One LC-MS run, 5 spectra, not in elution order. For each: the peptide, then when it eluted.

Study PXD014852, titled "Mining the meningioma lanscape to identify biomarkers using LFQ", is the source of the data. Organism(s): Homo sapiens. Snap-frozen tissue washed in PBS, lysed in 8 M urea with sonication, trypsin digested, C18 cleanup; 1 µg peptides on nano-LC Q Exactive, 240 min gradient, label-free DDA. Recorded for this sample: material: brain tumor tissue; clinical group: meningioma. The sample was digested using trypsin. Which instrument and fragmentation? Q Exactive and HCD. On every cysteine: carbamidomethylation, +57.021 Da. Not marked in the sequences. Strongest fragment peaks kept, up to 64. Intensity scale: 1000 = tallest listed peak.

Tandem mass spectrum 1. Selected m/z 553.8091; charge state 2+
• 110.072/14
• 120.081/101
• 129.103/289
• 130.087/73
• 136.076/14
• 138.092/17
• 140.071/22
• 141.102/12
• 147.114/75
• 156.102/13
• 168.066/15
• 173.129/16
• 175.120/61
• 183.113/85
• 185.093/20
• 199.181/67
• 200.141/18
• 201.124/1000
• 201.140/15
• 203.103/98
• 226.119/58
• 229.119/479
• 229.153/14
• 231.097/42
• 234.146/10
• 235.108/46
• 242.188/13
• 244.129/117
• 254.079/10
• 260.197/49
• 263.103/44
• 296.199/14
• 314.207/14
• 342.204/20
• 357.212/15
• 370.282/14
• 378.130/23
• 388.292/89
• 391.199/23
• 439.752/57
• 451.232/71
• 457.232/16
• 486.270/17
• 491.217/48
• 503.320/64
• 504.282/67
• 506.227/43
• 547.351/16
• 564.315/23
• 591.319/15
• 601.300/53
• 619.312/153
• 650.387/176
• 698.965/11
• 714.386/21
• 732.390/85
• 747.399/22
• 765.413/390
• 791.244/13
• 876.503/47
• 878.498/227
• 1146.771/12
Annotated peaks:
120.081,immonium F
129.103,y1-H2O
130.087,y1-NH3
147.114,y1
201.124,a2
229.119,b2
235.108,int. DF-CO
242.188,y2-H2O
244.129,int. DK
260.197,y2
263.103,int. DF
314.207,a3
342.204,b3
357.212,int. DKL
370.282,y3-H2O
378.130,int. DFD
388.292,y3
391.199,int. FDK
439.752,y7 2+
457.232,b4
491.217,int. IDFD
503.320,y4
504.282,int. FDKL
506.227,int. DFDK
650.387,y5
747.399,y6-H2O
765.413,y6
878.498,y7
Putative peptide: DLIDFDKLK
Confidence: confident, 99%
RT: 88.5 min

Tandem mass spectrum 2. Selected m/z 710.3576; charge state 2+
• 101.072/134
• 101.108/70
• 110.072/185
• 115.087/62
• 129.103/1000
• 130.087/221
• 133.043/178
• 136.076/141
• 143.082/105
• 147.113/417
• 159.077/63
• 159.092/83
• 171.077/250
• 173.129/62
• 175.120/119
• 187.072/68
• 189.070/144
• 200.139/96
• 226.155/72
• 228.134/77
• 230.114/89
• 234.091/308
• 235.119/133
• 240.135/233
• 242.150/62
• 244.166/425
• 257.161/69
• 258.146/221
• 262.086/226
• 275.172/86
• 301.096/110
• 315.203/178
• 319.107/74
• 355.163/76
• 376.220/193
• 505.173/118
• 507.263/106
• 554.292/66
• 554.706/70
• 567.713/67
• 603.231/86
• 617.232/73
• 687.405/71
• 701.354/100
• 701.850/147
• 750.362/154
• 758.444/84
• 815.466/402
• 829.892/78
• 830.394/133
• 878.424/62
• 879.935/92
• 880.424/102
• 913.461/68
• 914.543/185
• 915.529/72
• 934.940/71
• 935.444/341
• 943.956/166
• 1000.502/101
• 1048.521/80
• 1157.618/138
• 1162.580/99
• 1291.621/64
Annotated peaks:
101.072,immonium Q
101.108,a1
129.103,y1-H2O
130.087,y1-NH3
147.113,y1
159.092,immonium W
240.135,b2-H2O
257.161,y2-H2O
258.146,b2
275.172,y2
355.163,b3-NH3
376.220,y3
507.263,y4
701.354,precursor-H2O 2+
701.850,precursor-NH3 2+
750.362,y6
878.424,y7
913.461,b8
935.444,y8
1048.521,y9
1162.580,y10
1291.621,y11
Putative peptide: KENLGQGWMTQK
Confidence: confident, 99%
RT: 28.9 min

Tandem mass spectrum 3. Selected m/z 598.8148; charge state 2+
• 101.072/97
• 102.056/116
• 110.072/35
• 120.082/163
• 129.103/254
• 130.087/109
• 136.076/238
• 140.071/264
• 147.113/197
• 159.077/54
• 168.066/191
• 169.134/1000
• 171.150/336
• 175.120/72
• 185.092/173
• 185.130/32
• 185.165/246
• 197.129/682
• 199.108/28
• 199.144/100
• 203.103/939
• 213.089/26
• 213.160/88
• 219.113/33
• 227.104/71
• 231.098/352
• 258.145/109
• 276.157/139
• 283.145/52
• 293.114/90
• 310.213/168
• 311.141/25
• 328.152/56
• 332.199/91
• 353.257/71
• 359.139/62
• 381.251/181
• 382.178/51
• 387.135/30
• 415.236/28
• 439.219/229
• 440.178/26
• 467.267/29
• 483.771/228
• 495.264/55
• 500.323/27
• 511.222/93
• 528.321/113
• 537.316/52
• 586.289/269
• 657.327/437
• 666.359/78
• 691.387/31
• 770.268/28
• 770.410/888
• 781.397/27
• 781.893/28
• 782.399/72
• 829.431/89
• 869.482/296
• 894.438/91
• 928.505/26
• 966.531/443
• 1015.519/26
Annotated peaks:
102.056,immonium E
120.082,immonium F
129.103,y1-H2O
130.087,y1-NH3
136.076,immonium Y
147.113,y1
169.134,int. PV-CO
185.130,int. IA
185.165,int. VI-CO
197.129,int. PV
199.108,int. EP-CO
203.103,a2
213.089,b2-H2O
213.160,int. VI
219.113,int. AF
227.104,int. EP
231.098,b2
258.145,y2-H2O
276.157,y2
283.145,int. FY-CO
293.114,int. YE
310.213,int. PVI
311.141,int. FY
328.152,b3
332.199,int. IAF
381.251,int. PVIA
382.178,int. AFY
439.219,y3
483.771,y8 2+
495.264,int. IAFY
511.222,int. AFYE
528.321,int. PVIAF
586.289,y4
657.327,y5
691.387,int. PVIAFY
770.410,y6
869.482,y7
966.531,y8
Putative peptide: TEPVIAFYEK
Confidence: confident, 99%
RT: 74.2 min

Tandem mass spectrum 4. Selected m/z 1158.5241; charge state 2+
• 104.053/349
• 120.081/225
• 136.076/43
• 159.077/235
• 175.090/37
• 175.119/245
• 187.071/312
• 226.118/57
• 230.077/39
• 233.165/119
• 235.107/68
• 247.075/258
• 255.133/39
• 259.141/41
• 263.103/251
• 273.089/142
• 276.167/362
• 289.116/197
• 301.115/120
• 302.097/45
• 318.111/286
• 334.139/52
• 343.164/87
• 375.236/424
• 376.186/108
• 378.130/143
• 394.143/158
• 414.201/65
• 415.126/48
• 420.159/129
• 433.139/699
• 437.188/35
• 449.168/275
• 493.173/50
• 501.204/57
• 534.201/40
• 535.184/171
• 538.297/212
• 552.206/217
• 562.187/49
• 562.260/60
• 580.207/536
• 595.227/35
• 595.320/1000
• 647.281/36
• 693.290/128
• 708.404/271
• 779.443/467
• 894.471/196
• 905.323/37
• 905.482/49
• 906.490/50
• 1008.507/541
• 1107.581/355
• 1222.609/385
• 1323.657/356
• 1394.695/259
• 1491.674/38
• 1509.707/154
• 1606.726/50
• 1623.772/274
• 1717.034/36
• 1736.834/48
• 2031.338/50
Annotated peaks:
104.053,immonium M
120.081,immonium F
136.076,immonium Y
159.077,a2
175.119,y1
187.071,b2
230.077,int. ND
235.107,int. DF-CO
247.075,int. MD
259.141,y2-NH3
263.103,int. DF
276.167,y2
301.115,int. NDA
318.111,b3
343.164,int. IND
375.236,y3
376.186,int. DFI
394.143,int. MDF
414.201,int. INDA
415.126,b4-H2O
433.139,b4
538.297,y4
562.187,b5-H2O
580.207,b5
595.320,y5
693.290,b6
708.404,y6
779.443,y7
894.471,y8
905.323,b8-NH3
1008.507,y9
1107.581,y10
1222.609,y11
1323.657,y12
1394.695,y13
1509.707,y14
1606.726,y15-NH3
1623.772,y15
1736.834,y16
Putative peptide: DAMDFINDATDVNDALGYVTR
Confidence: confident, 99%
RT: 199.6 min

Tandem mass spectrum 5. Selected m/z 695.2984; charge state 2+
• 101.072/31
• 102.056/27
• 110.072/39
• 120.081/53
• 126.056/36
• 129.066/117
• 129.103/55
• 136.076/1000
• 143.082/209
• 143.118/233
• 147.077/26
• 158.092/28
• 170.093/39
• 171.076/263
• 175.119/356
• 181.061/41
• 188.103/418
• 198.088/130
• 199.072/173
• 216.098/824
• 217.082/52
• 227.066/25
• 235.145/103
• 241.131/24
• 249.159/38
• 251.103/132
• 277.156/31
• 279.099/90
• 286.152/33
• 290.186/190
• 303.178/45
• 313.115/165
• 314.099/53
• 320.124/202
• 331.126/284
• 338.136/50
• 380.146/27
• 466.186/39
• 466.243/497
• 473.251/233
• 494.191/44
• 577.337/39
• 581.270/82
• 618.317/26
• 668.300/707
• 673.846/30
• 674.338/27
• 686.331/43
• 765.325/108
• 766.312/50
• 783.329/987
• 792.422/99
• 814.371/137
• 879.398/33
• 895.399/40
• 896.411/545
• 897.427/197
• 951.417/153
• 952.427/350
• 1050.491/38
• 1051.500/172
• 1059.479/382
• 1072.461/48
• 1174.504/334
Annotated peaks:
101.072,immonium Q
136.076,immonium Y
158.092,y1-NH3
175.119,y1
188.103,a2
198.088,b2-H2O
199.072,b2-NH3
216.098,b2
217.082,int. TD
249.159,int. YL-CO
251.103,int. DY-CO
277.156,int. YL
279.099,int. DY
286.152,y2-NH3
303.178,y2
313.115,b3-H2O
314.099,b3-NH3
331.126,b3
380.146,int. TDY
466.243,y3
494.191,b4
581.270,y4
668.300,y5
765.325,y6-H2O
783.329,y6
896.411,y7
1059.479,y8
1174.504,y9
Putative peptide: NTDYLDSDYQR
Confidence: confident, 99%
RT: 35.0 min